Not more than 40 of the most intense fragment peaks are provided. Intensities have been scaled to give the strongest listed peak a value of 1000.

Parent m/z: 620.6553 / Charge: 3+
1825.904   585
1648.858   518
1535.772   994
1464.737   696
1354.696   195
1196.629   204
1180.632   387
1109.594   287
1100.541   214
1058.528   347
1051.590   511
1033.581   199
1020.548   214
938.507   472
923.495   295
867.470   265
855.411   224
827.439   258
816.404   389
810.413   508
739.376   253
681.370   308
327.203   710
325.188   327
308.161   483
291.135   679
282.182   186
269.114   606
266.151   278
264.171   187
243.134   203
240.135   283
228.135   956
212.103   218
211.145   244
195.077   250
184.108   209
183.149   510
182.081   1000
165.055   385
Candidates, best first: {"NPIAPRNEIEKIESSY": "highly likely, 90%"}
Calculated mass: 1858.9425 Da | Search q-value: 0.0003 | Neutral mass: 1858.944 Da | Residues whose order the peaks leave open: N1-P2, P5-I9, E10-S14
Fragment matches:
1825.904   585 <?>
1648.858   518 <y14>
1535.772   994 <y13>
1464.737   696 <y12>
1354.696   195 <?>
1196.629   204 <?>
1180.632   387 <?>
1109.594   287 <?>
1100.541   214 <?>
1058.528   347 <?>
1051.590   511 <?>
1033.581   199 <?>
1020.548   214 <?>
938.507   472 <?>
923.495   295 <?>
867.470   265 <?>
855.411   224 <y7>
827.439   258 <?>
816.404   389 <?>
810.413   508 <?>
739.376   253 <internal-PRNEIE>
681.370   308 <?>
327.203   710 <?>
325.188   327 <b3>
308.161   483 <b3-17>
291.135   679 <?>
282.182   186 <internal-PIA>
269.114   606 <y2>
266.151   278 <?>
264.171   187 <?>
243.134   203 <?>
240.135   283 <?>
228.135   956 <?>
212.103   218 <b2>
211.145   244 <?>
195.077   250 <b2-17>
184.108   209 <a2>
183.149   510 <?>
182.081   1000 <y1>
165.055   385 <?>

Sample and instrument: Source organism: Caenorhabditis elegans. Recorded for this sample: strain: syp-4::ha(ie29); gfp::cosa-1(meIs8); genotype: HA-tagged SYP-4, GFP-tagged COSA-1; material: meiotic nuclei from germline; time: young adult (48 hours after L1); medium: peptone-enriched nematode growth medium with E. coli OP50; treatment: bait: anti-HA antibody (SYP-4::HA); extract: anti-HA immunoprecipitation, in-gel digestion. Enzyme used for proteolysis: chymotrypsin.